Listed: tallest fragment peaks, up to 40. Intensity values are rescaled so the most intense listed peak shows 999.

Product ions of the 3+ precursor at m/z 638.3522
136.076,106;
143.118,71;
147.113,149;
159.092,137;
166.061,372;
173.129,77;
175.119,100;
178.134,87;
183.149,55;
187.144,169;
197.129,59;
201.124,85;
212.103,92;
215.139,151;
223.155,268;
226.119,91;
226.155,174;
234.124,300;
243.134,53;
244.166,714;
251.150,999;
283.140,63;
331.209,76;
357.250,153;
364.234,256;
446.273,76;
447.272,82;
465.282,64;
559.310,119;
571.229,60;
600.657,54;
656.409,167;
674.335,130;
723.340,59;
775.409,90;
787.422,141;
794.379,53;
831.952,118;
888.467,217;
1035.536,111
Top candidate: IHLTIGDKFTLDSDLPK (99%)
PTMs: none
Cleavages seen: 12 of 16
From protein: Pyruvate kinase (pykA, B6ERK0)
Taxon: Aliivibrio salmonicida
Explained peaks: y1 147.113 | internal LT-CO 187.144 | internal LT-H2O 197.129 | internal LT 215.139 | a2 223.155 | y2-H2O 226.155 | y2 244.166 | b2 251.150 | y3 357.250 | b3 364.234 | b4-H2O 447.272 | b4 465.282 | y5 559.310 | y16^3 600.657 | y6 674.335 | y14^2 775.409 | y7 787.422 | y15^2 831.952 | y8 888.467 | y9 1035.536

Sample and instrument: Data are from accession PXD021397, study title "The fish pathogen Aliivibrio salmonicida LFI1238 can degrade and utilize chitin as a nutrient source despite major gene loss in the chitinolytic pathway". Taxon: Aliivibrio salmonicida LFI1238. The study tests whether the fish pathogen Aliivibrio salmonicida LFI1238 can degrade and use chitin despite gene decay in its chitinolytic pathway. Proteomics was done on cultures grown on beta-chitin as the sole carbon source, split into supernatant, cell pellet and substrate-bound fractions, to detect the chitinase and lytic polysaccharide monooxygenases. The sample: strain: LFI1238; medium: minimal medium with 1% beta-chitin as sole carbon source; time: mid-exponential phase. Protein digestion was performed with trypsin. These are HCD spectra acquired on Q Exactive.